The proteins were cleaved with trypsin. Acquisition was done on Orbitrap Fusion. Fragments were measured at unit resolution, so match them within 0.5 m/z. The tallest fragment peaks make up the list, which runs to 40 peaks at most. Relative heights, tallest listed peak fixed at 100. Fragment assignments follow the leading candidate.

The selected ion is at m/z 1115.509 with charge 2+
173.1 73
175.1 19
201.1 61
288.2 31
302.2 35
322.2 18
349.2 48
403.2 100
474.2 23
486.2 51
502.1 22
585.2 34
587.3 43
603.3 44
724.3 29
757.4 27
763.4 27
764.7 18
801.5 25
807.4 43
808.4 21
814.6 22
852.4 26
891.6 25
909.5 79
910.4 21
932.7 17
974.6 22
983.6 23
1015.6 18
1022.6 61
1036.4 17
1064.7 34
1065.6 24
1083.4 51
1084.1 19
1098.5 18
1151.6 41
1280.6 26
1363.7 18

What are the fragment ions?
349.2 y3, 486.2 y4, 587.3 y5, 724.3 y6, 852.4 y8, 909.5 y9, 1022.6 y10, 1151.6 y11, 1280.6 y12, 814.6 y15^2, 1015.6 y19^2, 201.1 b2, 302.2 b3, 603.3 b6, 585.2 b6-18, 173.1 a2, 910.4 y9+i

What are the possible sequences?
TVTGEDVTM[Oxidation]EELGGAHTHMAK
Certainty: 99%

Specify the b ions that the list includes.
b2, b3 and b6.

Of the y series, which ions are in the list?
y3, y4, y5, y6, y8, y9, y10, y11, y12, y15 and y19.